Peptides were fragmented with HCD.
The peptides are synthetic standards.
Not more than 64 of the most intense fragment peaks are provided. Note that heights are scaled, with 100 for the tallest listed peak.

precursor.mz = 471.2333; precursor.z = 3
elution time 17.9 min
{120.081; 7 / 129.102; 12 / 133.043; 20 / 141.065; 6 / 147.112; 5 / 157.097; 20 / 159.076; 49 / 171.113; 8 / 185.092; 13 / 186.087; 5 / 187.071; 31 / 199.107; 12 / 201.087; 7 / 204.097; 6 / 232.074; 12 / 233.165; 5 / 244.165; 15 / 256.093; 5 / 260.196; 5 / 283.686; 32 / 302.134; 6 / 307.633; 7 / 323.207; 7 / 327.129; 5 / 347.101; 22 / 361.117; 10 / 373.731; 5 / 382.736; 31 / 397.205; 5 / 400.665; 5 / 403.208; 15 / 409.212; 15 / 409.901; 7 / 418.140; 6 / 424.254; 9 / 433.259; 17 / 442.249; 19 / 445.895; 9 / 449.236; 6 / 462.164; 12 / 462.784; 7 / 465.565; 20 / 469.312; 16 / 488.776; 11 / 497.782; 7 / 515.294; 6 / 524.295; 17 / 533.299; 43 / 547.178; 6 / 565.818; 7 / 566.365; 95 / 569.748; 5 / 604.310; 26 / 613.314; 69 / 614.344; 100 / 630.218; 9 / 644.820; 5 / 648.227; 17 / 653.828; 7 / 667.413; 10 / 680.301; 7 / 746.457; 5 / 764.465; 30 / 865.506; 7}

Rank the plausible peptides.
1. DAC(+57.02)AETPTPPKPK (very high, 99%)

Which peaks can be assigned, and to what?
147.112 -> y1 | 244.165 -> y2 | 469.312 -> y4 | 566.365 -> y5 | 283.686 -> y5^2 | 667.413 -> y6 | 764.465 -> y7 | 382.736 -> y7^2 | 865.506 -> y8 | 433.259 -> y8^2 | 497.782 -> y9^2 | 533.299 -> y10^2 | 613.314 -> y11^2 | 409.212 -> y11^3 | 187.071 -> b2 | 347.101 -> b3 | 418.140 -> b4 | 547.178 -> b5 | 648.227 -> b6 | 129.102 -> y1-H2O | 746.457 -> y7-H2O | 373.731 -> y7-H2O^2 | 424.254 -> y8-H2O^2 | 488.776 -> y9-H2O^2 | 524.295 -> y10-H2O^2 | 604.310 -> y11-H2O^2 | 630.218 -> b6-H2O | 159.076 -> a2 | 171.113 -> int TP-CO | 199.107 -> int TP | 201.087 -> int AE | 232.074 -> int AC(+57.02) | 302.134 -> int AET | 323.207 -> int PPK | 361.117 -> int C(+57.02)AE | 397.205 -> int TPTP | 462.164 -> int C(+57.02)AET | 133.043 -> imm C(cam)